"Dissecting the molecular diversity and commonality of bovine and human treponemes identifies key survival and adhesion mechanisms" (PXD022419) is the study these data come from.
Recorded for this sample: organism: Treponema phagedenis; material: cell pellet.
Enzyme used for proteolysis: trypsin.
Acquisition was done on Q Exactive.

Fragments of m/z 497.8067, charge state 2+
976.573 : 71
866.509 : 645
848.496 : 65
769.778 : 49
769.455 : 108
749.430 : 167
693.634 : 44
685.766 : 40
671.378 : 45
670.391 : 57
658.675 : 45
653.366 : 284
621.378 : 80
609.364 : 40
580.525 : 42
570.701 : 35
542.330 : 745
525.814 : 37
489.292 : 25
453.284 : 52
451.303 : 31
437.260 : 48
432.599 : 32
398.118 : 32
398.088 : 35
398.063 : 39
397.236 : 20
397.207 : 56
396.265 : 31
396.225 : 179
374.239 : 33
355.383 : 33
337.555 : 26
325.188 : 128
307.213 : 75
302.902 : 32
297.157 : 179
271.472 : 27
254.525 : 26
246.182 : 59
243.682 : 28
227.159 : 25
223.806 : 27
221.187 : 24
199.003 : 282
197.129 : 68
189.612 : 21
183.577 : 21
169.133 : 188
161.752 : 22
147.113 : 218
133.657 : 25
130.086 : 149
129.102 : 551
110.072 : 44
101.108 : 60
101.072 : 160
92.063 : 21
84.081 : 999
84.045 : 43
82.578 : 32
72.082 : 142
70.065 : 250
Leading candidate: KPVQPAQVK
Conf.: very high, 99%
Next best: none found
Theoretical neutral mass: 993.5971 Da | Matched intensity: 79% | Bond coverage: 7 of 8 | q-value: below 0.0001 | Neutral mass: 993.599 Da
What each peak is:
976.573 : 71 ?
866.509 : 645 y_8
848.496 : 65 b_8
769.778 : 49 ?
769.455 : 108 y_7
749.430 : 167 b_7
693.634 : 44 ?
685.766 : 40 ?
671.378 : 45 ?
670.391 : 57 y_6
658.675 : 45 ?
653.366 : 284 y_6-NH3
621.378 : 80 b_6
609.364 : 40 ?
580.525 : 42 ?
570.701 : 35 ?
542.330 : 745 y_5
525.814 : 37 ?
489.292 : 25 precursor-NH3^2
453.284 : 52 b_4
451.303 : 31 ?
437.260 : 48 ?
432.599 : 32 ?
398.118 : 32 ?
398.088 : 35 ?
398.063 : 39 ?
397.236 : 20 ?
397.207 : 56 ?
396.265 : 31 ?
396.225 : 179 VQPA internal
374.239 : 33 y_3
355.383 : 33 ?
337.555 : 26 ?
325.188 : 128 PVQ internal
307.213 : 75 b_3-H2O
302.902 : 32 ?
297.157 : 179 QPA internal
271.472 : 27 ?
254.525 : 26 ?
246.182 : 59 y_2
243.682 : 28 ?
227.159 : 25 ?
223.806 : 27 ?
221.187 : 24 ?
199.003 : 282 ?
197.129 : 68 PV internal
189.612 : 21 ?
183.577 : 21 ?
169.133 : 188 PV-CO internal
161.752 : 22 ?
147.113 : 218 y_1
133.657 : 25 ?
130.086 : 149 y_1-NH3
129.102 : 551 y_1-H2O
110.072 : 44 ?
101.108 : 60 a_1
101.072 : 160 imm Q
92.063 : 21 ?
84.081 : 999 imm K-NH3
84.045 : 43 imm Q-NH3
82.578 : 32 ?
72.082 : 142 imm V
70.065 : 250 imm P